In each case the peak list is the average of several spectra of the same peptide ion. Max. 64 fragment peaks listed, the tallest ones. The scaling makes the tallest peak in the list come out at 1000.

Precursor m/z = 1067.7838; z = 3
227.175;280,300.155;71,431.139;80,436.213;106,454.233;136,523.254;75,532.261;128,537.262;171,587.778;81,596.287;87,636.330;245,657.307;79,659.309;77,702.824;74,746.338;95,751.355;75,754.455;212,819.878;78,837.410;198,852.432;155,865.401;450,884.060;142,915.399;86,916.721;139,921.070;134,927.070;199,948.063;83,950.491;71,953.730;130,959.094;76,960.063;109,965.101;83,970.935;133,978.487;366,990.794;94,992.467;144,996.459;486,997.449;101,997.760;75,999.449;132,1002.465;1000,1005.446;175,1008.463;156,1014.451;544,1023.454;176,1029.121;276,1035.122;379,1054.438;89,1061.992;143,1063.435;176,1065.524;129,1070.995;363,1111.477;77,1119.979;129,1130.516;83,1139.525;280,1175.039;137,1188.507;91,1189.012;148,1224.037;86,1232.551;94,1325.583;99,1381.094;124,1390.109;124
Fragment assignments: y4 (436.213), y5 +T (537.262), y6 +V (636.330), y7 +D (751.355), y8(2+) +R (454.233), b2 +LL (227.175), b6 (657.307), b8 +AH (865.401), b9 +L (978.487), b10 +S (1065.524), y10-H3PO4(2+) (532.261), y11-H3PO4(2+) (596.287), y20-H3PO4(2+) (1063.435), y21-H3PO4(2+) (1119.979), y22-H3PO4(2+) (1188.507), y23-H3PO4(2+) (1224.037), a8 (837.410), a9 (950.491), precursor-H3PO4(3+) (1035.122), LEG internal (300.155), EGED internal (431.139), y22-H3PO4(2+) isotope (1189.012)
Proposed peptide: LLEGEDAHLSSSQFSSGS[Phospho]QS[Phospho]SRDVTSSSR (unlikely, 10%); alternatively LLEGEDAHLSSSQFSSGS[Phospho]QSS[Phospho]RDVTSSSR (unlikely, 10%); alternatively LLEGEDAHLSSSQFS[Phospho]SGSQS[Phospho]SRDVTSSSR (unlikely, 5%); alternatively LLEGEDAHLSSSQFS[Phospho]SGSQSS[Phospho]RDVTSSSR (unlikely, 5%); alternatively none of these (likely, 70%)
Localization is not certain.

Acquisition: Species sampled: Escherichia coli. The fragments were produced by HCD.